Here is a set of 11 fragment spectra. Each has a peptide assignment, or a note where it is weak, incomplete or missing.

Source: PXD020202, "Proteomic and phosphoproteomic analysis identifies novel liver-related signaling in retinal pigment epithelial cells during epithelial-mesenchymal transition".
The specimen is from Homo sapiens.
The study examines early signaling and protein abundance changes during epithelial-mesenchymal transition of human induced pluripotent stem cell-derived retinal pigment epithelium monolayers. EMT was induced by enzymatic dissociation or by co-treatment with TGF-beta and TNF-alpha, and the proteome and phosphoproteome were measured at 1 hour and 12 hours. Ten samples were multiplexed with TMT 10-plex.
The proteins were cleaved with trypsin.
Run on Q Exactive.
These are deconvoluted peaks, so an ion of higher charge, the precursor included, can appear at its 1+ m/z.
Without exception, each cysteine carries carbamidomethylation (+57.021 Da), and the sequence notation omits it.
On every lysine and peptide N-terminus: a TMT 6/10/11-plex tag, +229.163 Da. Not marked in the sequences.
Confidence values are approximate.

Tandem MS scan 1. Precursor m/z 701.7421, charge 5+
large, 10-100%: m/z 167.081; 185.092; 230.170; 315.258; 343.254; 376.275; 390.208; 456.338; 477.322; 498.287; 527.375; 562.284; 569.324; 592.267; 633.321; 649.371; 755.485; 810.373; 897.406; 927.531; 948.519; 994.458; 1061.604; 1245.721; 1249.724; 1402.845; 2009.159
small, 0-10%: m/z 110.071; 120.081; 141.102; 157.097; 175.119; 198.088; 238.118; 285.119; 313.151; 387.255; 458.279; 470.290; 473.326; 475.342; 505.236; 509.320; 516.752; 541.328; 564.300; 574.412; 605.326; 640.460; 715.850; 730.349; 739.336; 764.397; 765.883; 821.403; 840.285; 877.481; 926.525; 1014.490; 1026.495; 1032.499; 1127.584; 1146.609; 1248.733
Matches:
- M[+15.9949]GQAPSQSLLPPAQDQPRS[+79.9663]PVPSAFSDQSR	90%
Identified fragments:
120.081,Imm-F
175.119,y1
230.170,cleaved tag
313.151,internal PSQ
390.208,y3
498.287,b3-64
505.236,y4
562.284,b3
569.324,b4-64
592.267,y5
605.326,a4
633.321,b4
739.336,y6
810.373,y7
897.406,y8
994.458,y9
1014.490,b8-18
1026.495,y19-98^2
1032.499,b8

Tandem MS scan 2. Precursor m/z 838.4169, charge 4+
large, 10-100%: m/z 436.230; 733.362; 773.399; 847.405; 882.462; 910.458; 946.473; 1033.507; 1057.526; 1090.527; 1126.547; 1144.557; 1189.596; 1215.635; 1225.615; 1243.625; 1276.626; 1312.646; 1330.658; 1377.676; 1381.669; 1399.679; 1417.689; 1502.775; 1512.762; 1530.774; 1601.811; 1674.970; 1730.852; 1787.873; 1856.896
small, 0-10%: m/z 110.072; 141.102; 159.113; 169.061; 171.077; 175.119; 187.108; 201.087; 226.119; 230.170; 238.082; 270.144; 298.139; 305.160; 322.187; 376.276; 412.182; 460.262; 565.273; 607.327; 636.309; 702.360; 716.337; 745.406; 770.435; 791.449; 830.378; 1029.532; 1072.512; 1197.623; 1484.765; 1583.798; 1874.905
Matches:
- TEQGGAHFSVSSLAEGSVTSVGSVNPAENFR	99%
Identified fragments:
110.072,Imm-H
159.113,internal SV-28
175.119,y1
187.108,internal SV
201.087,internal AE
230.170,cleaved tag
298.139,internal PAE
305.160,y2-17
322.187,y2
412.182,internal NPAE
436.230,y3
460.262,b2
565.273,y4
636.309,y5
702.360,b5
716.337,y6-17
733.362,y6
745.406,a6
773.399,b6
830.378,y7-17
847.405,y7
882.462,a7
910.458,b7
946.473,y8
1029.532,a8
1033.507,y9
1057.526,b8
1072.512,y10-18
1090.527,y10
1126.547,b9-18
1144.557,b9
1189.596,y11
1215.635,a10
1225.615,b10-18
1243.625,b10
1276.626,y12
1312.646,b11-18
1330.658,b11
1377.676,y13
1399.679,b12-18
1417.689,b12
1502.775,a13
1512.762,b13-18
1530.774,b13
1583.798,b14-18
1601.811,b14
1730.852,b15
1787.873,b16
1856.896,b17-18
1874.905,b17

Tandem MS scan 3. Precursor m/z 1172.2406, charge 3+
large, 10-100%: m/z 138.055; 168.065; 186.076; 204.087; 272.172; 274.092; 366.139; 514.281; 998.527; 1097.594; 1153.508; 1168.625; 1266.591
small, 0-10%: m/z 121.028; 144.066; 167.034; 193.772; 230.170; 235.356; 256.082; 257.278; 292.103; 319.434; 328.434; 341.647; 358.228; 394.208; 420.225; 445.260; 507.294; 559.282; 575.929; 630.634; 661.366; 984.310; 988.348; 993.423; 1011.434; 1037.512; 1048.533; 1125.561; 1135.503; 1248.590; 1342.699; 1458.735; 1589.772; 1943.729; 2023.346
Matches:
- QSS[+79.9663]PSTNAALPGPPAQLMDSSAVPGTALGTEPR	85%
Identified fragments:
230.170,cleaved tag
272.172,y2
358.228,b1
394.208,internal PPAQ
420.225,internal PGPPA
445.260,b2
507.294,internal PPAQL
514.281,b3-98
559.282,y5
993.423,b7-18
998.527,y10
1011.434,b7
1097.594,y11
1135.503,b9-18
1153.508,b9
1168.625,y12
1248.590,b10-18
1266.591,b10
1342.699,y14

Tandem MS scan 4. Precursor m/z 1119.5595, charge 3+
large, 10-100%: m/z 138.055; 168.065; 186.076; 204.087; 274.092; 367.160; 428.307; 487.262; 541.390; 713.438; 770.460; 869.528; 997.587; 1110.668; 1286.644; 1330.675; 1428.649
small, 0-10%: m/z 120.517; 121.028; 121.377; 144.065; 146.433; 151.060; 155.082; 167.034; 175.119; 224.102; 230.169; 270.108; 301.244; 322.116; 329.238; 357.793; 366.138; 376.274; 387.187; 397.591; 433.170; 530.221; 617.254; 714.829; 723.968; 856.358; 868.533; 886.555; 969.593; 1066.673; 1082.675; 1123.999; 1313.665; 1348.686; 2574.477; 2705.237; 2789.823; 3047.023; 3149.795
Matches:
- VVLGDGVQLPPGDYSTTPGGTLFSTT[+79.9663]PGGTR	55%
- VVLGDGVQLPPGDYSTTPGGTLFS[+79.9663]TTPGGTR	20%
- VVLGDGVQLPPGDYSTTPGGTLFST[+79.9663]TPGGTR	10%
Same sequence; the site is what is uncertain.
Identified fragments (best match):
155.082,internal PG
175.119,y1
230.169,cleaved tag
270.108,internal PGD
301.244,a1
329.238,b1
367.160,internal PPGD
387.187,internal STTP
428.307,b2
433.170,internal PGDY
487.262,y5
530.221,internal PPGDY
541.390,b3
617.254,internal PPGDYS
713.438,b5
714.829,y14^2
770.460,b6
856.358,y8
869.528,b7
969.593,a8
997.587,b8
1082.675,a9
1110.668,b9
1123.999,y22^2
1330.675,y14-98
1428.649,y14

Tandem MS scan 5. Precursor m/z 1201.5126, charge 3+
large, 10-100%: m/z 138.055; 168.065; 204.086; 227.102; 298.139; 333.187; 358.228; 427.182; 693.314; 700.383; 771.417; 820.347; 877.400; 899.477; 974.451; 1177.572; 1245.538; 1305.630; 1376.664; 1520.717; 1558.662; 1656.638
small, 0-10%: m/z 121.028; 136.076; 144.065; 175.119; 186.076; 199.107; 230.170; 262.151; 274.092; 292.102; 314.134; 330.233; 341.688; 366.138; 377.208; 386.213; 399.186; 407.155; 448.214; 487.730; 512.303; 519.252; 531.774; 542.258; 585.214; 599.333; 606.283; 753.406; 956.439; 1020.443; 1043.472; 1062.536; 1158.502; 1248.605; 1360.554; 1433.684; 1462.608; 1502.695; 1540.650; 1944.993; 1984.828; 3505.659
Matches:
- QPGSTAQYDAGAGSPEAEPTDSDS[+79.9663]PPSSSADASR	99%
Identified fragments:
136.076,Imm-Y
175.119,y1
199.107,internal PT
227.102,internal PE
230.170,cleaved tag
262.151,y2
298.139,internal PEA
314.134,internal SPE
330.233,a1
333.187,y3
358.228,b1
399.186,internal AEPT
407.155,internal QYD
427.182,internal PEAE
448.214,y4
487.730,y10^2
512.303,b3
519.252,y5
542.258,internal PGSTAQ
599.333,b4
606.283,y6
693.314,y7
700.383,b5
753.406,b6-18
771.417,b6
877.400,y9
899.477,b7
956.439,y10-18
974.451,y10
1043.472,y11-98
1062.536,b8
1158.502,y12-98
1177.572,b9
1245.538,y13-98
1248.605,b10
1305.630,b11
1360.554,y14-98
1376.664,b12
1433.684,b13
1502.695,b14-18
1520.717,b14
1558.662,y16-98
1656.638,y16
1984.828,y20-98

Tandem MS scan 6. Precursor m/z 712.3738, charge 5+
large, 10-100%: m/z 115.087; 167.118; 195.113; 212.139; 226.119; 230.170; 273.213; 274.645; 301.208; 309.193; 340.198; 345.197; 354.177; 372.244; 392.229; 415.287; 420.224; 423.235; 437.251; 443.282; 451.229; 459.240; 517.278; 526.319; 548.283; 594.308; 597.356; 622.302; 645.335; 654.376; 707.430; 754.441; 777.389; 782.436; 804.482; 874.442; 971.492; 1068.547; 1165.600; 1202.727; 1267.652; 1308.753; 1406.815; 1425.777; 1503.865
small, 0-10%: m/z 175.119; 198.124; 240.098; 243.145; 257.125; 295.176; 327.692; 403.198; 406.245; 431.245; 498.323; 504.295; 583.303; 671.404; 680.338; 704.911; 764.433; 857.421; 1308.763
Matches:
- APQQQPPPQQPPPPQPPPQQPPPPPSYSPAR	90%
Identified fragments:
175.119,y1
230.170,cleaved tag
273.213,a1
301.208,b1
354.177,internal PQQ
420.224,internal QPPP
451.229,internal QQPP
498.323,a3
517.278,internal PPPPQ
526.319,b3
548.283,internal PPPQQ
583.303,y11^2
645.335,internal PPPQQP
654.376,b4
680.338,y6
754.441,a5
777.389,y7
782.436,b5
857.421,y8-17
874.442,y8
971.492,y9
1068.547,y10
1165.600,y11

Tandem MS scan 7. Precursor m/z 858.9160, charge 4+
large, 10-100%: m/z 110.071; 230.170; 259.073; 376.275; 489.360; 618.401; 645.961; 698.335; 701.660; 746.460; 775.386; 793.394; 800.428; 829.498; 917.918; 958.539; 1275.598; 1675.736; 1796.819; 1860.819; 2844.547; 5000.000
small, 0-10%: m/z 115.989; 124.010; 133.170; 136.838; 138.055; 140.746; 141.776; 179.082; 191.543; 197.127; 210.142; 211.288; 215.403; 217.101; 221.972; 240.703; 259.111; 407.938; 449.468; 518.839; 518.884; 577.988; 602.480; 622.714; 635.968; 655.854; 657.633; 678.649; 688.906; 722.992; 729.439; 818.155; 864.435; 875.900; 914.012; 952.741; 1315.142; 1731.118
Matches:
- VM[+15.9949]ETSAQSSGDHQEQHVSVQEM[+15.9949]QELK	90%
Identified fragments:
110.071,Imm-H
230.170,cleaved tag
376.275,y1
489.360,y2
618.401,y3
729.439,y4-17
746.460,y4
775.386,b5-18
793.394,b5
800.428,b6-64
829.498,y5-64
864.435,b6
958.539,y6-64
1796.819,b15-64
1860.819,b15

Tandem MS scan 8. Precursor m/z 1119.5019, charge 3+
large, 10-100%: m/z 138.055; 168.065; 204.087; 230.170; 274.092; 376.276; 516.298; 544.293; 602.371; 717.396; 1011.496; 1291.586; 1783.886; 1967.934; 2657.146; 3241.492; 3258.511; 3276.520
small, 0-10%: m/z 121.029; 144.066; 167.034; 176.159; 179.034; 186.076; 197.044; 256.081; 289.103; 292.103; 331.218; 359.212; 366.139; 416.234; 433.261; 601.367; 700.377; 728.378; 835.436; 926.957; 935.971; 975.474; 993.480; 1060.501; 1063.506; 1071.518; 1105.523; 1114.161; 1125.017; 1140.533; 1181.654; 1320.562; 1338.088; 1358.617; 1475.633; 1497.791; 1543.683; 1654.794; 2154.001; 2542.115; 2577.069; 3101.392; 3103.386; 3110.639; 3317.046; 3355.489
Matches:
- EGQPSPADEKGNDS[+79.9663]DGEGESDDPEK	99%
Identified fragments:
230.170,cleaved tag
331.218,a1
359.212,b1
376.276,y1
416.234,b2
516.298,a3
544.293,b3
602.371,y3
700.377,y4-17
717.396,y4
728.378,b5
926.957,b14-98^2
993.480,b8-18
1011.496,b8
1105.523,y8
1140.533,b9
1291.586,y10
1320.562,b21^2
1475.633,y12-98
1497.791,b10
1783.886,b13
1967.934,b15-98
2154.001,b17-98
2542.115,b21-98
2657.146,b22-98

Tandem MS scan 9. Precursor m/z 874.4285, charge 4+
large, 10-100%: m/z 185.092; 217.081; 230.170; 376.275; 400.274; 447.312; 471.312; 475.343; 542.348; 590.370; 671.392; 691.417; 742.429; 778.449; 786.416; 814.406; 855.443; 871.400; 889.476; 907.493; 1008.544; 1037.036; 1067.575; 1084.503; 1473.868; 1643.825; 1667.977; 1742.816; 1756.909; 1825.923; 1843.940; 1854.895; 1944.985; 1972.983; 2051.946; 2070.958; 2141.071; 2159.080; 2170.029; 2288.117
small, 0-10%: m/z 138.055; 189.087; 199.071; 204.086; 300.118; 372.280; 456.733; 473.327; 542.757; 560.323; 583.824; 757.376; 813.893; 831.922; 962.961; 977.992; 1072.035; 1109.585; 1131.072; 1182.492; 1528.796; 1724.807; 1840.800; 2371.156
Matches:
- GLAAEDS[+79.9663]GGDSKDLSEVSETTESTDVK	99%
Identified fragments:
189.087,internal ST
199.071,internal SE-18
217.081,internal SE
230.170,cleaved tag
372.280,a2
376.275,y1
400.274,b2
471.312,b3
475.343,y2
542.348,b4
560.323,internal DSK
590.370,y3
671.392,b5
691.417,y4
778.449,y5
786.416,b6
813.893,b12^2
855.443,b7-98
871.400,b13^2
889.476,y6-18
907.493,y6
1008.544,y7
1084.503,b10-98
1109.585,y8
1182.492,b10
1528.796,b12-98
1643.825,b13-98
1756.909,b14-98
1843.940,b15-98
1854.895,b14
1972.983,b16-98
2070.958,b16
2159.080,b18-98
2170.029,b17
2288.117,b19-98

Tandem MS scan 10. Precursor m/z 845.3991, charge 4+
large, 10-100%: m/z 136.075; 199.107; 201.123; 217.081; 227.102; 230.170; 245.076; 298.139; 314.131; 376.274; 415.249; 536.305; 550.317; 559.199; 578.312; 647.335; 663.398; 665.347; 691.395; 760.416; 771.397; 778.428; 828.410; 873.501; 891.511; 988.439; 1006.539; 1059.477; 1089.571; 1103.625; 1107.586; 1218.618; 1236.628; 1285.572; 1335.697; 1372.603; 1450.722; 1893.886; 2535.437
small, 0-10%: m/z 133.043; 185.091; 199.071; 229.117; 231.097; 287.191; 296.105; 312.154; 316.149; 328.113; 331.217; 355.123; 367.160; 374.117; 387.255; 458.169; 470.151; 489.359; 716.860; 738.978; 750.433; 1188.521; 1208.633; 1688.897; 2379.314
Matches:
- GQYLSLDTEVDEENALSPEACYECK	99%
Identified fragments:
133.043,Imm-C(cam)
136.075,Imm-Y
185.091,internal SP
199.071,internal DT-18
199.107,internal PE-28
201.123,internal LS
217.081,internal DT
227.102,internal PE
229.117,internal LD
230.170,cleaved tag
231.097,internal TE
245.076,internal DE
287.191,b1
298.139,internal PEA
314.131,internal SPE
316.149,internal SLD
374.117,internal DEE
376.274,y1
387.255,a2
415.249,b2
458.169,internal PEAC
536.305,y2
550.317,a3
578.312,b3
647.335,y3-18
663.398,a4
665.347,y3
691.395,b4
750.433,a5
760.416,b5-18
778.428,b5
828.410,y4
873.501,b6-18
891.511,b6
988.439,y5
1006.539,b7
1059.477,y6
1089.571,b8-18
1107.586,b8
1188.521,y7
1208.633,a9
1218.618,b9-18
1236.628,b9
1285.572,y8
1335.697,b10
1372.603,y9
1450.722,b11
1893.886,b15

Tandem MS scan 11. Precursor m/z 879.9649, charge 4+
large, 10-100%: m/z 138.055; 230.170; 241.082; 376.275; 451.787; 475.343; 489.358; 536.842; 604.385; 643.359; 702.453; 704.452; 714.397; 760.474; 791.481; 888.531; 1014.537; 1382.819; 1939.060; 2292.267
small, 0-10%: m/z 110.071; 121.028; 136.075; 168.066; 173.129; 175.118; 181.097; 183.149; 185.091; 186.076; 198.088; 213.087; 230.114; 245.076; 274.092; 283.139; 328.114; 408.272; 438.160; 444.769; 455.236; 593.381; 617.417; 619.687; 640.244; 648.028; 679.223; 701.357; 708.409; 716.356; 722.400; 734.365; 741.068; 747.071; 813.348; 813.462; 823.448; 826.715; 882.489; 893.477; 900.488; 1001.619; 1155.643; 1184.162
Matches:
- KDLSLGLDDS[+79.9663]RTNT[+79.9663]PQGVLPSSQLK	50%
- KDLSLGLDDSRT[+79.9663]NT[+79.9663]PQGVLPSSQLK	35%
- KDLSLGLDDS[+79.9663]RT[+79.9663]NTPQGVLPSSQLK	10%
Same sequence; the site is what is uncertain.
Identified fragments (best match):
185.091,internal PS
230.170,cleaved tag
283.139,internal PQG
376.275,y1
408.272,b3^2
444.769,y6^2
451.787,b4^2
489.358,y2
536.842,b6^2
593.381,b7^2
617.417,y3
702.453,b2
704.452,y4
708.409,b9^2
791.481,y5
888.531,y6
1001.619,y7
1382.819,y11